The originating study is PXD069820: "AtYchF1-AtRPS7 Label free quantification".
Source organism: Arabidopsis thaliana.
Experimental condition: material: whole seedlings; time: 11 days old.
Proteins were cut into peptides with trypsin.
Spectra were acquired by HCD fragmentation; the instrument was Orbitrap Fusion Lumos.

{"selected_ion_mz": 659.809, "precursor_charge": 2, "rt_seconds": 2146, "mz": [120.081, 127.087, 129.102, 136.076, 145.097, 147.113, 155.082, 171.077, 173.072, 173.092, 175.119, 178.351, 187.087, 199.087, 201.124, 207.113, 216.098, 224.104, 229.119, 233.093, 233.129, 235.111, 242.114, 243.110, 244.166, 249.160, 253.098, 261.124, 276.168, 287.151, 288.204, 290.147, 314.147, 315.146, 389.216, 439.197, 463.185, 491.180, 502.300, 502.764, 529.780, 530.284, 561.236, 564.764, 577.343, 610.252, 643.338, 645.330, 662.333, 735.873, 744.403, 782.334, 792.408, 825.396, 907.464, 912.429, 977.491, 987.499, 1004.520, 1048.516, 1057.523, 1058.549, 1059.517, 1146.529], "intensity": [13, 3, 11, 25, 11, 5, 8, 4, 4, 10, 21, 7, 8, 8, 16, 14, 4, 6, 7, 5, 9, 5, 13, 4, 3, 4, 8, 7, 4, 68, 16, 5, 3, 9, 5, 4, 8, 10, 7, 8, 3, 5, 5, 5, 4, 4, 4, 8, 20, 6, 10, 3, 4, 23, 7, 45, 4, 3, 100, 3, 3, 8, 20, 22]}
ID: ATSFSYC(cam)LVDR
Confidence: firm, 99%
Could also be: none in contention
Formula: C57H87N15O19S | Calculated mass: 1317.6023 Da | Bonds covered: 8 of 10 | Precursor neutral mass: 1317.603 Da
Assignments:
- 175.12: y1
- 290.15: y2
- 389.22: y3
- 502.30: y4
- 662.33: y5
- 825.40: y6
- 912.43: y7
- 1146.53: y9
- 173.09: b2
- 564.76: y9-H2O 2+
- 155.08: b2-H2O
- 242.11: b3-H2O
- 145.10: a2
- 120.08: immonium F
- 136.08: immonium Y